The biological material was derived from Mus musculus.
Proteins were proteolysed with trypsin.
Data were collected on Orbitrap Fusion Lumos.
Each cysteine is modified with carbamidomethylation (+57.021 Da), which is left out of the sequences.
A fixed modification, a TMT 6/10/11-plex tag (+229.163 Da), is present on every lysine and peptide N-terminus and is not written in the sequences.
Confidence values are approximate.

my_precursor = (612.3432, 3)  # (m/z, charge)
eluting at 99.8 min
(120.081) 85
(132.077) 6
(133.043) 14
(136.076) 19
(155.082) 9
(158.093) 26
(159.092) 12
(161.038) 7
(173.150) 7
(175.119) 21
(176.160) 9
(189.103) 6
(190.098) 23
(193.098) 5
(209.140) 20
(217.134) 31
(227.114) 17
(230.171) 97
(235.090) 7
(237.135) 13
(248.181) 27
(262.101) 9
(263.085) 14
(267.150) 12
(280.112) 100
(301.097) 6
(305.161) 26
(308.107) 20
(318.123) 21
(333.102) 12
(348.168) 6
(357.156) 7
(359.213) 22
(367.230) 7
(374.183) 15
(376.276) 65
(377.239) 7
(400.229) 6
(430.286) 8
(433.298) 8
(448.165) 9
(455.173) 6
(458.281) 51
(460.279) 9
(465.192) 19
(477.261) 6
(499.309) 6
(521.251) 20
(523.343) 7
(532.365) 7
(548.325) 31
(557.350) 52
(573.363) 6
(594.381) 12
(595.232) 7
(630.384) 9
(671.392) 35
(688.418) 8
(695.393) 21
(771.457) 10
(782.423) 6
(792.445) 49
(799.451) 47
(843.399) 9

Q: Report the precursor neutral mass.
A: The value is 1834.008 Da, the product of (m/z − 1.00728) and 3.

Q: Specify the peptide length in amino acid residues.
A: The peptide has 12 residues.

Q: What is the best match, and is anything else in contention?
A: EVVNQPFPFGDK
Assignment confidence: very strong, 99%

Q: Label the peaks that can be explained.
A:
230.171 → cleaved tag
120.081 → imm F
376.276 → y1
557.350 → b3
458.281 → b2
792.445 → y5
799.451 → b5
671.392 → b4
548.325 → y3
359.213 → b1
695.393 → y4
771.457 → a5
430.286 → a2
782.423 → b5-NH3

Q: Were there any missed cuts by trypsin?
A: The peptide contains none.

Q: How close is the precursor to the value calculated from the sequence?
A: Expected m/z 612.3416; deviation +2.6 ppm.